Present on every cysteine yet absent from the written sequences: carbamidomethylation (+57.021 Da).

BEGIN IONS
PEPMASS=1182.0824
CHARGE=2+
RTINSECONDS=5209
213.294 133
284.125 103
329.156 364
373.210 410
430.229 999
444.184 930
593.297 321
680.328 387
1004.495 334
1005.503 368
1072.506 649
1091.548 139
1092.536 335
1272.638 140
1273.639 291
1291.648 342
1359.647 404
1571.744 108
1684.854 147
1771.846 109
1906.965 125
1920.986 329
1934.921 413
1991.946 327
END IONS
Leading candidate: RGDDWTILDTVSPNLSYGPEK
Reliability: 90%
Alternative assignments: none in contention
Modified residues: none
Chemical formula: C104H159N27O36
Calculated monoisotopic mass: 2362.1441 Da
Backbone bonds with an ion: 9 of 20
Fragment annotation:
y_4: 430.229
b_4: 444.184
b_9: 1072.506
y_3: 373.210
b_12: 1359.647
y_6: 680.328
y_9 13C: 1005.503
b_3: 329.156
y_12: 1291.648
y_9: 1004.495
y_5: 593.297
y_12-H2O: 1273.639
b_11: 1272.638
y_10: 1091.548
internal GPE: 284.125

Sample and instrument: The origin of the sample is Microbacterium sp. Conditions of this sample: strain: HG3. Digestion: trypsin. The instrument in this experiment was Q Exactive HF.